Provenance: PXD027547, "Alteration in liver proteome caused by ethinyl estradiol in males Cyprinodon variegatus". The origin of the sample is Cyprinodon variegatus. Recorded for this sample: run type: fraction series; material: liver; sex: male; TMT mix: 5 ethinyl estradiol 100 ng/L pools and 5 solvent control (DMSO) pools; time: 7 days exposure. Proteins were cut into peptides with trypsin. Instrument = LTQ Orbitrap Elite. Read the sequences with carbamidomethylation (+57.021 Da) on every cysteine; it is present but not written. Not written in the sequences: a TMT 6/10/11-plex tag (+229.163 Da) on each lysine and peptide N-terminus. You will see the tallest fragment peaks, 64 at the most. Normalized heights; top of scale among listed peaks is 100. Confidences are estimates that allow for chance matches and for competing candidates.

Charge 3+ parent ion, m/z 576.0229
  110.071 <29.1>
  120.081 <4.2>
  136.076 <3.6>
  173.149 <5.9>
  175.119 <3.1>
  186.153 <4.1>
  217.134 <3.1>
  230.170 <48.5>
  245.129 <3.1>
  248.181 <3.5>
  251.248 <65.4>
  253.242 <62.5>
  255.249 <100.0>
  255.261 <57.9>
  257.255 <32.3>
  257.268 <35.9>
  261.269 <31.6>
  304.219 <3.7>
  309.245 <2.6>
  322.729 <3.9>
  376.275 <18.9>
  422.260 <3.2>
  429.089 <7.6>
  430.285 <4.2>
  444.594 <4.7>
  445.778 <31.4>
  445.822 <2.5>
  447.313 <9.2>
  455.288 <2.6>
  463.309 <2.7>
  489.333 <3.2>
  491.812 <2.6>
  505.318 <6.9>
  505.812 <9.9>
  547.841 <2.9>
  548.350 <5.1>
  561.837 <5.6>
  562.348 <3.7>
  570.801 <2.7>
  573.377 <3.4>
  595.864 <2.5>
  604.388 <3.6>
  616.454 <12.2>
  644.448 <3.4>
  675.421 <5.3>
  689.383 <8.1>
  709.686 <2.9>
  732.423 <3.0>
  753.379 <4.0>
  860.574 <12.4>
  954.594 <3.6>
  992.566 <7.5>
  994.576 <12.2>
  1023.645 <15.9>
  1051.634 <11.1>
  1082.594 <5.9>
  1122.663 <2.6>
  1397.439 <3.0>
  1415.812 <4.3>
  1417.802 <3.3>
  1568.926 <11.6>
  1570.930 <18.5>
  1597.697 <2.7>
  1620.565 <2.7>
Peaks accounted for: {"376.275": "y1 +K", "505.318": "y2 +E", "604.388": "y3 +V", "675.421": "y4 +A", "1082.594": "y7 +PFY", "644.448": "b2 +GK", "322.729": "b2 2+", "1051.634": "b5 +PFY", "1122.663": "b6 +A", "561.837": "b6 2+", "616.454": "a2", "120.081": "immonium F", "136.076": "immonium Y", "230.170": "cleaved tag"}
Proposed peptides: {"GKPFYAVEK": "good, 90%"}
Mods: only the fixed ones
Formula: C74[13C]12H135N14[15N]3O19
Share of listed intensity explained: 17%
Backbone bonds with an ion: 5 of 8
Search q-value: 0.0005
Residues the ladder does not order: G1-K2, P3-Y5